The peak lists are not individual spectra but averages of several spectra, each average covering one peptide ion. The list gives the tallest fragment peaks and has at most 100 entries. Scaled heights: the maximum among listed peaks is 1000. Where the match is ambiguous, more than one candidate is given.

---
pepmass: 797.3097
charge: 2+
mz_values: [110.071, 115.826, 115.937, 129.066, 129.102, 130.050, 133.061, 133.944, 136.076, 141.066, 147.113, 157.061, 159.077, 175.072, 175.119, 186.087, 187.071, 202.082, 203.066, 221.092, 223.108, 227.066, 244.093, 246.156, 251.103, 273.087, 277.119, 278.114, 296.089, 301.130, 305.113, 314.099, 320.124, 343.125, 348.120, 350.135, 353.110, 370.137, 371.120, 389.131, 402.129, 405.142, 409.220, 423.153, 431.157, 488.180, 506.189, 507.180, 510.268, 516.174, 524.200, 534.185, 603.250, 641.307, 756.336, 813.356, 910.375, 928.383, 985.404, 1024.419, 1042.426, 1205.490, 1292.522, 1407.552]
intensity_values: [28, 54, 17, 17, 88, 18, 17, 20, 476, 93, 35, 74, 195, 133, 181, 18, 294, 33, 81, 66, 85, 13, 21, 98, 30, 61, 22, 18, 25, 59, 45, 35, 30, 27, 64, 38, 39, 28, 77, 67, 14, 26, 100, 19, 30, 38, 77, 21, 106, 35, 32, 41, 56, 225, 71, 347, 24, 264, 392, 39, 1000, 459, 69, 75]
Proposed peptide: GEN[+0.9840]SYGGN[+0.9840]GDMTYAR
P(correct): 0.99
Not ruled out: none
Modified residues: deamidation on N3 and deamidation on N8; Molecular formula: C64H92N18O28S; Calculated mass: 1592.6049 Da; Explained intensity: 81%; Backbone bonds with an ion: 13 of 14
Matched peaks: 175.119 is y1, 246.156 is y2, 409.220 is y3, 510.268 is y4, 641.307 is y5, 756.336 is y6, 813.356 is y7, 928.383 is y8, 985.404 is y9, 1042.426 is y10, 1205.490 is y11, 603.250 is y11++, 1292.522 is y12, 1407.552 is y13, 187.071 is b2, 389.131 is b4, 910.375 is y8-H2O, 1024.419 is y10-H2O, 371.120 is b4-H2O, 534.185 is b5-H2O, 159.077 is a2, 175.072 is internal N[+0.9840]S-CO, 203.066 is internal N[+0.9840]S, 221.092 is internal YG, 223.108 is internal SY-CO, 251.103 is internal SY, 278.114 is internal YGG, 348.120 is internal DMT, 405.142 is internal GDMT, 423.153 is internal N[+0.9840]SYG, 136.076 is immonium Y

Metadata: In terms of species, the sample is from Escherichia coli. Fragmentation by HCD.